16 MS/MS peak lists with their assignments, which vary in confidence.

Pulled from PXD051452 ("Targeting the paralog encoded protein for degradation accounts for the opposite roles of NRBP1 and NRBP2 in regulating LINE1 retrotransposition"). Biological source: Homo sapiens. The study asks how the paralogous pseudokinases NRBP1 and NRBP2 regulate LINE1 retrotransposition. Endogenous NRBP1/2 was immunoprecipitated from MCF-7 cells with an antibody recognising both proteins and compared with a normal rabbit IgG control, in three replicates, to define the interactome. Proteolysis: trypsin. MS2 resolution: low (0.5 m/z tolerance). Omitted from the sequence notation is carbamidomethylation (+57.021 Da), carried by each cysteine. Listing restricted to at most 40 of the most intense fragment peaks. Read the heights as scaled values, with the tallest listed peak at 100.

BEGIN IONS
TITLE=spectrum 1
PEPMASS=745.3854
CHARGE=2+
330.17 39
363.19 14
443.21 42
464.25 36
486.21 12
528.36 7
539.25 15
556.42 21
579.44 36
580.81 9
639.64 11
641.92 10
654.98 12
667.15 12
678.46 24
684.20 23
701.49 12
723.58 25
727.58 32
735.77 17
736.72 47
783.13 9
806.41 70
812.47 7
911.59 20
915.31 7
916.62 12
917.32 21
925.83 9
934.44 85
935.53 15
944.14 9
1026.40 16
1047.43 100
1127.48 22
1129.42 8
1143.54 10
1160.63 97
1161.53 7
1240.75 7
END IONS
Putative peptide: WE[Methyl]LLQQVDTSTR (prob. 90%)
Peaks accounted for: 363.19 y3; 464.25 y4; 579.44 y5; 678.46 y6; 806.41 y7; 934.44 y8; 1047.43 y9; 1160.63 y10; 580.81 y10^2; 330.17 b2; 443.21 b3; 556.42 b4; 684.20 b5; 812.47 b6; 911.59 b7; 1026.40 b8; 1127.48 b9; 1143.54 y10-NH3; 667.15 b5-NH3; 528.36 a4; 736.72 parent-H2O^2; 935.53 y8+i; 1161.53 y10+i

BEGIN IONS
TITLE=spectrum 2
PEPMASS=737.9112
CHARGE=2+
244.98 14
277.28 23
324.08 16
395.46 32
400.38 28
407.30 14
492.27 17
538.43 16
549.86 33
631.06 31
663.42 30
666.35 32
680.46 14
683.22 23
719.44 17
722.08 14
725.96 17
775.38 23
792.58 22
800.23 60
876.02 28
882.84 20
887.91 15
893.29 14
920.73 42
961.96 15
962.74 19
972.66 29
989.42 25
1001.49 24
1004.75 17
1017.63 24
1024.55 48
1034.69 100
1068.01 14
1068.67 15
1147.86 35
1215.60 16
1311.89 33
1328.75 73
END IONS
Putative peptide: VDLLNQEIE[Methyl]FLK (prob. 85%)
Peaks accounted for: 407.30 y3; 663.42 y5; 792.58 y6; 920.73 y7; 1034.69 y8; 1147.86 y9; 631.06 y10^2; 683.22 b6; 1068.67 b9; 1215.60 b10; 1328.75 b11; 1017.63 y8-NH3; 538.43 b5-NH3; 666.35 b6-NH3

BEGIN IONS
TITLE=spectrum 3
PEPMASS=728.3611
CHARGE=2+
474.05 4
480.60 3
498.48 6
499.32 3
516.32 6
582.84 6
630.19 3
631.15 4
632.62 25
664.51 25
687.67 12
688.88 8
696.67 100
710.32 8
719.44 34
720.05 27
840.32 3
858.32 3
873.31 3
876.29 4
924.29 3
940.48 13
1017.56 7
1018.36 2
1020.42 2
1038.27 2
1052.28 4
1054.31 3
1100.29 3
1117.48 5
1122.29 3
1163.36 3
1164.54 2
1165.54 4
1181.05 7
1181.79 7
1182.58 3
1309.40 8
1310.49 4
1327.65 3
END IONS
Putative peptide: KYM[Oxidation]EE[Methyl]NDQLKK (prob. 45%); else KYM[Oxidation]E[Methyl]ENDQLKK (prob. 45%)
Too few site-determining ions to place the modification firmly.
Peaks accounted for, assuming the first: 516.32 y4; 1017.56 y8; 1327.65 y10; 664.51 y10^2; 940.48 b7; 1309.40 b10; 498.48 y4-H2O; 1163.36 b9-H2O; 719.44 parent-H2O^2; 1018.36 y8+i; 1310.49 b10+i

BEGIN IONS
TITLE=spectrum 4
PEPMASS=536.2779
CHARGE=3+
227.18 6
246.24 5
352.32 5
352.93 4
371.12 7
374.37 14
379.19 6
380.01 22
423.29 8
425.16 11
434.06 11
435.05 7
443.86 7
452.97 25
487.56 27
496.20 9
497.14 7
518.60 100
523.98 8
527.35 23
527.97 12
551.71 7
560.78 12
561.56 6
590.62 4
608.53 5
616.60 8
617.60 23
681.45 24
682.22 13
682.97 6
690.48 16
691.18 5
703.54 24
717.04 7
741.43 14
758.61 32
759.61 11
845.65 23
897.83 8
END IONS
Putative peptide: ARQEE[Methyl]LYSELQAR (prob. 50%); else ARQE[Methyl]ELYSELQAR (prob. 35%)
Too few site-determining ions to place the modification firmly.
Peaks accounted for, assuming the first: 246.24 y2; 374.37 y3; 616.60 y5; 703.54 y6; 352.32 y6^2; 434.06 y7^2; 690.48 y11^2; 741.43 b6; 452.97 b7^2; 496.20 b8^2; 560.78 b9^2; 717.04 b12^2; 443.86 b7-H2O^2; 608.53 b10-H2O^2; 487.56 y4 or b8-H2O^2; 617.60 b10^2 or y10-H2O^2; 681.45 b11^2 or y11-H2O^2

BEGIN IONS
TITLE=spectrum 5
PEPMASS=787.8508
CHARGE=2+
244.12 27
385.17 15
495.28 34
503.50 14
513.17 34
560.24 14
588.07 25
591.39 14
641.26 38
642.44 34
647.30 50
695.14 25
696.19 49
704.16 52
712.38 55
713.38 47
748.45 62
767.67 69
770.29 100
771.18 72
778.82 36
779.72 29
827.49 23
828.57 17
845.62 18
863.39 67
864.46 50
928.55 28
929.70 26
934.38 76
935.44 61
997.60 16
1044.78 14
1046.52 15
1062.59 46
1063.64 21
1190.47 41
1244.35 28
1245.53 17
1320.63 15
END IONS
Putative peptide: [Delta:H(2)C(2)]-AASEQQADTSGGDSPK (prob. 75%)
Peaks accounted for: 244.12 y2; 560.24 y6; 647.30 y7; 748.45 y8; 863.39 y9; 934.38 y10; 1062.59 y11; 1190.47 y12; 704.16 y14^2; 385.17 b4; 513.17 b5; 641.26 b6; 712.38 b7; 827.49 b8; 928.55 b9; 1244.35 b13; 495.28 b5-H2O; 778.82 parent-H2O^2; 1063.64 y11+i; 1245.53 b13+i

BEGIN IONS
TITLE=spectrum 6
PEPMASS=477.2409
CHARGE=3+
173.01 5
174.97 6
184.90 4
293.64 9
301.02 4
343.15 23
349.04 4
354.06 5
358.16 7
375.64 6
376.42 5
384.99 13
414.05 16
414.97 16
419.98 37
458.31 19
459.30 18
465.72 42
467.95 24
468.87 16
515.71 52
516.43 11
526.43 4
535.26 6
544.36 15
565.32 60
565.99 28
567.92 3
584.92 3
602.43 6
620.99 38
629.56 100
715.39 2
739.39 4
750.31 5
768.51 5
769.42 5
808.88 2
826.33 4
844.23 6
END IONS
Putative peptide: GGGGFHSGGNRGRGR picked at isotope +1 (prob. 55%)
Peaks accounted for: 174.97 y1; 715.39 y6; 629.56 y12^2; 419.98 y12^3; 458.31 y14^3 or y9^2

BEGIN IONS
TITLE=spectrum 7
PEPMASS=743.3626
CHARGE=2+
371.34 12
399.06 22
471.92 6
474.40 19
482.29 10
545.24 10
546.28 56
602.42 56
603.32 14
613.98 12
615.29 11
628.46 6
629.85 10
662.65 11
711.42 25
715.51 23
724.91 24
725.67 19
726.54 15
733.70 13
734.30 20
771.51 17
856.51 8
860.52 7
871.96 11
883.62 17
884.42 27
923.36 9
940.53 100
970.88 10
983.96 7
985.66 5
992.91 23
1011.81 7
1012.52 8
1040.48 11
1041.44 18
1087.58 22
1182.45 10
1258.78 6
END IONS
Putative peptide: [Acetyl]-MGPAM[Oxidation]GPALGAGIER (prob. 85%)
Peaks accounted for: 474.40 y4; 545.24 y5; 602.42 y6; 715.51 y7; 883.62 y9; 940.53 y10; 1087.58 y11; 628.46 y13^2; 546.28 b5; 603.32 b6; 771.51 b8; 884.42 b9; 1012.52 b11; 371.34 a4; 856.51 a9; 734.30 parent-H2O^2

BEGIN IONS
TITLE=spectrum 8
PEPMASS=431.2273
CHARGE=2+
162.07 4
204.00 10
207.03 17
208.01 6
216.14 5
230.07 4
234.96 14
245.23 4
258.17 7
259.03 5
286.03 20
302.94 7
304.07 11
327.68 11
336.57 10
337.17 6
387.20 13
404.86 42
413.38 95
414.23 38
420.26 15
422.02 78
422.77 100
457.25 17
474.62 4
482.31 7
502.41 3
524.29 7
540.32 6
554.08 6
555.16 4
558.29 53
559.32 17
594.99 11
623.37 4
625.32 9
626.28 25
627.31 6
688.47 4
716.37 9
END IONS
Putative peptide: [Acetyl]-FNTGPVGK (prob. 90%)
Peaks accounted for: 204.00 y2; 457.25 y5; 558.29 y6; 336.57 y7^2; 304.07 b2; 404.86 b3; 540.32 y6-H2O; 327.68 y7-H2O^2; 387.20 b3-H2O; 162.07 a1; 286.03 b2-H2O or y3-NH3; 422.02 parent-H2O^2

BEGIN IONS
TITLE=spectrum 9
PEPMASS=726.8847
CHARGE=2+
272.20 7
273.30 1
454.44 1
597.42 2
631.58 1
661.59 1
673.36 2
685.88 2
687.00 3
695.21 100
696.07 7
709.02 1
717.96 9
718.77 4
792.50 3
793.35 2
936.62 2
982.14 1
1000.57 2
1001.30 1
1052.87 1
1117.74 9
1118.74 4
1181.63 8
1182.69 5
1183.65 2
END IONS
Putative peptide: [Delta:H(2)C(2)]-VNGRPLEM[Oxidation]IEPR (prob. 35%)
Peaks accounted for: 272.20 y2; 1000.57 y8; 792.50 b7; 1181.63 b10; 717.96 parent-H2O^2; 793.35 b7+i; 1182.69 b10+i

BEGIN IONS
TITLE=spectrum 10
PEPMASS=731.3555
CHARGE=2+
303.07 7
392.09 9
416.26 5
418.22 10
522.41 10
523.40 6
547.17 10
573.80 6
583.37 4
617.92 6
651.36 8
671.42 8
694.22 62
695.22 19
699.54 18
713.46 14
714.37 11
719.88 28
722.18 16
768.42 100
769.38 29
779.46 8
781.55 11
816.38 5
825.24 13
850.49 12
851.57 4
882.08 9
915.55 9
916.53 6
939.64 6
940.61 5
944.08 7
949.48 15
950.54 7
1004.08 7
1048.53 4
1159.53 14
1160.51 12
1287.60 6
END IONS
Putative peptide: [Delta:H(2)C(2)]-LYDEM[Oxidation]PPSALQR (prob. 90%)
Peaks accounted for: 416.26 y3; 671.42 y6; 768.42 y7; 915.55 y8; 418.22 b3; 547.17 b4; 694.22 b5; 1287.60 b11; 1159.53 y10 or b10; 722.18 parent-H2O^2; 695.22 b5+i; 769.38 y7+i; 916.53 y8+i

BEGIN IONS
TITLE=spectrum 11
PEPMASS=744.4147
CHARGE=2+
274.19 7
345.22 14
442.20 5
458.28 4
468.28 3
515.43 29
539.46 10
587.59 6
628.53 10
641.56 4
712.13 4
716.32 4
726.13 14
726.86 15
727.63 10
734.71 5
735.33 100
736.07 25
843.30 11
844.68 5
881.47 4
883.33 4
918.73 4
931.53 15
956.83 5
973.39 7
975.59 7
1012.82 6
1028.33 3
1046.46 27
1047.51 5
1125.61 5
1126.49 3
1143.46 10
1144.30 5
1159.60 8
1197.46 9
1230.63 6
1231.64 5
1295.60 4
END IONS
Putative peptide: QEAIDW[Trp->Kynurenin]LLGLAVR (prob. 75%)
Peaks accounted for: 274.19 y2; 345.22 y3; 458.28 y4; 515.43 y5; 628.53 y6; 931.53 y8; 1046.46 y9; 1159.60 y10; 1230.63 y11; 442.20 b4; 973.39 b8; 1143.46 b10; 843.30 b7-NH3; 1125.61 b10-H2O; 1197.46 b11-NH3; 1295.60 b12-H2O; 735.33 parent-H2O^2; 1047.51 y9+i; 1144.30 b10+i; 1231.64 y11+i

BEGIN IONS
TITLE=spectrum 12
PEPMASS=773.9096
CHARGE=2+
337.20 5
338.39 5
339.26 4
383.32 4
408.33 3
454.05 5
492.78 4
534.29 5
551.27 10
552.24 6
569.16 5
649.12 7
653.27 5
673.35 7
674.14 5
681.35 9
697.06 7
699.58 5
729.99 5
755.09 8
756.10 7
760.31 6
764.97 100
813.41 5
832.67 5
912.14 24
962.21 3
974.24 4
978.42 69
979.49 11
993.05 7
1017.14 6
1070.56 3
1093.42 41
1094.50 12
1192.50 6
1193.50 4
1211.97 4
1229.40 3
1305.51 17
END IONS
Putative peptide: QIIVDPLSFSEE[Methyl]R (prob. 55%); else QIIVDPLSFSE[Methyl]ER (prob. 30%)
Too few site-determining ions to place the modification firmly.
Peaks accounted for, assuming the first: 534.29 y4; 681.35 y5; 978.42 y8; 1093.42 y9; 1192.50 y10; 1305.51 y11; 653.27 y11^2; 454.05 b4; 569.16 b5; 1229.40 b11; 337.20 b3-H2O; 551.27 b5-H2O; 764.97 parent-H2O^2; 979.49 y8+i; 1094.50 y9+i; 1193.50 y10+i

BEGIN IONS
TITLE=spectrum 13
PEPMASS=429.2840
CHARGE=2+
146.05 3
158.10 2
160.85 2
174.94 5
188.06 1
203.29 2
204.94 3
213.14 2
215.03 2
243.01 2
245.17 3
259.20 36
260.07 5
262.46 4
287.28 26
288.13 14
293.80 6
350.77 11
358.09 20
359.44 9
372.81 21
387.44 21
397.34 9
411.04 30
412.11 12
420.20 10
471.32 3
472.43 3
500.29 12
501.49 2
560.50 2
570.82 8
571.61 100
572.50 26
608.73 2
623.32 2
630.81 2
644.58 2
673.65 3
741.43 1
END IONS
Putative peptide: [Delta:H(2)C(2)]-LFALVLR (prob. 85%)
Peaks accounted for: 387.44 y3; 500.29 y4; 571.61 y5; 287.28 b2; 358.09 b3; 471.32 b4; 259.20 a2; 420.20 parent-H2O^2; 501.49 y4+i; 572.50 y5+i

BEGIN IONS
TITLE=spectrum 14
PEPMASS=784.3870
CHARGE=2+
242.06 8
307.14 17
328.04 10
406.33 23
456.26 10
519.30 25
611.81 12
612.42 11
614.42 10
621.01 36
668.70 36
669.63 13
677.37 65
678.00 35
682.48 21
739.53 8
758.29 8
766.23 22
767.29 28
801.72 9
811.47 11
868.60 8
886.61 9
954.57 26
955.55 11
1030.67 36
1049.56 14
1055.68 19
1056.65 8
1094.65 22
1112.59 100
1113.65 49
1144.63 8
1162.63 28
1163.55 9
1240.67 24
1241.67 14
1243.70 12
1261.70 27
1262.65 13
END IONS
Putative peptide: DVLQGTE[Methyl]EYLVCK (prob. 85%)
Peaks accounted for: 307.14 y2; 406.33 y3; 519.30 y4; 682.48 y5; 811.47 y6; 954.57 y7; 1055.68 y8; 1112.59 y9; 1240.67 y10; 621.01 y10^2; 677.37 y11^2; 456.26 b4; 614.42 b6; 886.61 b8; 1049.56 b9; 1162.63 b10; 1261.70 b11; 1094.65 y9-H2O; 739.53 b7-H2O; 1144.63 b10-H2O; 1243.70 b11-H2O; 955.55 y7+i; 1056.65 y8+i; 1113.65 y9+i; 1163.55 b10+i; 1241.67 y10+i; 1262.65 b11+i

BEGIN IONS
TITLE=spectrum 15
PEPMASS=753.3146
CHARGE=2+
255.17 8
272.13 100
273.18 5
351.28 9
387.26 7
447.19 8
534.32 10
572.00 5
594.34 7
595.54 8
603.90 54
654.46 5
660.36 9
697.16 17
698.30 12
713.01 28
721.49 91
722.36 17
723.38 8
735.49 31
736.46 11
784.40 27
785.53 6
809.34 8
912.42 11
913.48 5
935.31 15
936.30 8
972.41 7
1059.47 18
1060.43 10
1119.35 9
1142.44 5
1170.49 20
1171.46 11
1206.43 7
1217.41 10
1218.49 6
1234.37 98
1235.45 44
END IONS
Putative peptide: WLMM[Dioxidation]QSYM[Oxidation]DPR (prob. 50%); else WLM[Dioxidation]MQSYM[Oxidation]DPR (prob. 35%)
Too few site-determining ions to place the modification firmly.
Peaks accounted for, assuming the first: 387.26 y3; 534.32 y4; 697.16 y5; 784.40 y6; 912.42 y7; 603.90 y9^2; 660.36 y10^2; 594.34 b4; 809.34 b6; 972.41 b7; 1119.35 b8; 1234.37 b9; 255.17 y2-NH3; 1217.41 b9-NH3; 272.13 y2 or a2; 785.53 y6+i; 913.48 y7+i; 1218.49 b9-NH3+i; 1235.45 b9+i

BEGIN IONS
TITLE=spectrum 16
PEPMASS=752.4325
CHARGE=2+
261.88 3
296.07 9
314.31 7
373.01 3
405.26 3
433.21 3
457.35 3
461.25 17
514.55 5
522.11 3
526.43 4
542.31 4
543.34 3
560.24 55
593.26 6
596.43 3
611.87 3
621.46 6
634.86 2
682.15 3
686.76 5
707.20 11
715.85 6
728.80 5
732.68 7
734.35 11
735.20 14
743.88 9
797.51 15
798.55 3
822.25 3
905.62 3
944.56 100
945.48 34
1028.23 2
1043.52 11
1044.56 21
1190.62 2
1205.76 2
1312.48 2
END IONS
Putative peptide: [Acetyl]-LSAFVFPGELLLR (prob. 40%)
Peaks accounted for: 514.55 y4; 797.51 y7; 944.56 y8; 1043.52 y9; 1190.62 y10; 314.31 b3; 461.25 b4; 560.24 b5; 707.20 b6; 296.07 b3-H2O; 542.31 b5-H2O; 433.21 a4; 798.55 y7+i; 945.48 y8+i